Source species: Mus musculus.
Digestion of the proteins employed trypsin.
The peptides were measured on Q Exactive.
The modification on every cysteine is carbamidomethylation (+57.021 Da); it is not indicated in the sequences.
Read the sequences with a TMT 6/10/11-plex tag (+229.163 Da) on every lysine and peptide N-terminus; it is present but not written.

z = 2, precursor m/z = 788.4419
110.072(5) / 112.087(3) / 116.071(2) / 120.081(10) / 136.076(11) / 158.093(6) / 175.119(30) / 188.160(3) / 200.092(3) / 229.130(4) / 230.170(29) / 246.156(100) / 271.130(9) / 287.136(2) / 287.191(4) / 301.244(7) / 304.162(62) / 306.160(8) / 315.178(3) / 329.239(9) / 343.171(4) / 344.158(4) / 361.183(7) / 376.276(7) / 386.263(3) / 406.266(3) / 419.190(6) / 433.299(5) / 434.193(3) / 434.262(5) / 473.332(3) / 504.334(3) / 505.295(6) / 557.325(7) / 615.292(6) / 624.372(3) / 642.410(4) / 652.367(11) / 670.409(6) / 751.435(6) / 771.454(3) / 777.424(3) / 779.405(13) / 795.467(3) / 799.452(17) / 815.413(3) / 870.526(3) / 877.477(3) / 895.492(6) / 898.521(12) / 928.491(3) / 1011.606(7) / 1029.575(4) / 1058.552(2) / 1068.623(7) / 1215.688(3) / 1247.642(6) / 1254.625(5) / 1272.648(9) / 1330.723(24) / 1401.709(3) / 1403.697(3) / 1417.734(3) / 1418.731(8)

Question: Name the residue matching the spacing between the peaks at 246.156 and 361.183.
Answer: Measured gap 115.027 versus residue mass 115.027: a match to asparagine (N) with deamidation.

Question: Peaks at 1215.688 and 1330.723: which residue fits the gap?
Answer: Observed 115.035, residue mass 115.027, matched to asparagine (N) with deamidation.

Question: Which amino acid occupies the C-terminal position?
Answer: Arginine (R).

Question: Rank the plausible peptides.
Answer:
#1 VGGNIEVLGFN[+0.9840]AR [0.99]

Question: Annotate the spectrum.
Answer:
- y1, 175.119
- y2, 246.156
- y3, 361.183
- y7, 777.424
- y12, 1247.642
- b1, 329.239
- b2, 386.263
- b4, 557.325
- b5, 670.409
- b6, 799.452
- b7, 898.521
- b8, 1011.606
- b9, 1068.623
- b10, 1215.688
- b11, 1330.723
- y1-NH3, 158.093
- y2-NH3, 229.130
- y3-H2O, 343.171
- y3-NH3, 344.158
- a1, 301.244
- a5, 642.410
- a6, 771.454
- a7, 870.526
- imm R-NH3, 112.087
- imm F, 120.081
- tag ion, 230.170

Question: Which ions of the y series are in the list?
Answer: y1, y2, y3, y7 and y12.